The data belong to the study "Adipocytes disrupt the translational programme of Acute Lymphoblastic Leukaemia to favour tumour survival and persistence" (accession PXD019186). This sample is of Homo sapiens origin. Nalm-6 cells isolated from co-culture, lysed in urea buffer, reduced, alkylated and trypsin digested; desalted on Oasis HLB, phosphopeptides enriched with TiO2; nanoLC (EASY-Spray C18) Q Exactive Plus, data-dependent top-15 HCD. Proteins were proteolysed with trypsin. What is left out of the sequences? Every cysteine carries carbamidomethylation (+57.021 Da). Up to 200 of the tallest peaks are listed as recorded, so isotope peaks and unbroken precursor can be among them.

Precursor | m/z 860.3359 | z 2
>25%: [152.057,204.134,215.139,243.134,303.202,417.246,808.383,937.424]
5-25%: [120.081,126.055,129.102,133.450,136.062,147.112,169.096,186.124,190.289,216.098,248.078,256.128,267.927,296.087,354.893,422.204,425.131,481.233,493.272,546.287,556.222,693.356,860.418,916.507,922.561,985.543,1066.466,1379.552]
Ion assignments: y1 at 147.112, y2 at 204.134, y3 at 303.202, y4 at 417.246, y5 at 546.287, y6 at 693.356, y7 at 808.383, y8 at 937.424, y9 at 1066.466, b2 at 243.134, y1-18 at 129.102, y2-18 at 186.124, y12-98 at 1379.552, b5-98 at 556.222, a2 at 215.139, immonium F at 120.081
Suggested sequence: IES[Phospho]DEEEDFENVGK (confident)
Modified residues: phosphorylation on S3
Monoisotopic mass: 1718.6560 Da
Intensity explained: 57%
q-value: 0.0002
Protein's organism: Homo sapiens
Neutral mass: 1718.657 Da
Order taken from the database: I1-E2, S3-E5